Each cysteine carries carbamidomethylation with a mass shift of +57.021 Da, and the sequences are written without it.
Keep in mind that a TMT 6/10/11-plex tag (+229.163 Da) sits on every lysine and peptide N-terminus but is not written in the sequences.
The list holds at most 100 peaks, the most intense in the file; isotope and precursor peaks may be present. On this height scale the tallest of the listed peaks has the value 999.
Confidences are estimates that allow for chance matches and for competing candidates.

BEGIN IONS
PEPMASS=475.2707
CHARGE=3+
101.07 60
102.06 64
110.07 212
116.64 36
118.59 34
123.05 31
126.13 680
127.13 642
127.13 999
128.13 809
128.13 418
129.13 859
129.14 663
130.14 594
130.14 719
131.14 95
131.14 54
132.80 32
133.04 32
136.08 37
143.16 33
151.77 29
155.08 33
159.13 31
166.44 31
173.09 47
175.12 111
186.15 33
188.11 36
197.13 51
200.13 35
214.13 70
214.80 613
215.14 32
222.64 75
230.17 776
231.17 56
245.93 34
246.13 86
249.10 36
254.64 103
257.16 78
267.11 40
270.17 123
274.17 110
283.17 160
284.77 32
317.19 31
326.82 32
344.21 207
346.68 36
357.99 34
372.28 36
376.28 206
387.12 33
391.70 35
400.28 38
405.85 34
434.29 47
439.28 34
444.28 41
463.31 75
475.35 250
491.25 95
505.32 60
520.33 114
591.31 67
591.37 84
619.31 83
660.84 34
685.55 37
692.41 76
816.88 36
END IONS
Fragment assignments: 376.28 is y(1) +K, 463.31 is y(2) +S, 520.33 is y(3) +G, 591.37 is y(4) +A, 692.41 is y(5) +T, 344.21 is b(1) +N, 491.25 is b(2) +M[+15.9949], 619.31 is b(3) +Q, 591.31 is a(3), 101.07 is imm(Q), 230.17 is intact tag, 126.13 is tag reporter, 127.13 is tag reporter, 127.13 is tag reporter, 128.13 is tag reporter, 128.13 is tag reporter, 129.13 is tag reporter, 129.14 is tag reporter, 130.14 is tag reporter, 130.14 is tag reporter, 131.14 is tag reporter, 131.14 is tag reporter, 231.17 is intact tag M+1
Suggested sequence: NM[+15.9949]QLTAGSK - very high
Elemental formula: C54[13C]8H108N14[15N]2O19S; Calculated monoisotopic mass: 1422.7906 Da; Error: -0.3 ppm; Bond coverage: 8 of 8; Measured neutral mass: 1422.790 Da; Order not fixed by the main ion series: none

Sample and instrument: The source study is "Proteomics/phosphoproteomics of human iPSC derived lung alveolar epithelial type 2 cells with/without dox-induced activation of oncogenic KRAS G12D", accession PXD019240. Taxon: Homo sapiens. Conditions of this sample: strain: iPSC line with NKX2-1 GFP and SFTPC tdTomato reporters; material: iPSC-derived alveolar epithelial type 2 cells; genotype: doxycycline-inducible KRAS G12D in AAVS1; extract: whole proteome; tmt mix: doxycycline vs vehicle. Cleaved with trypsin. The instrument used was Q Exactive HF-X. Multiply charged fragments may be listed at their singly charged m/z, since the data were charge-deconvoluted.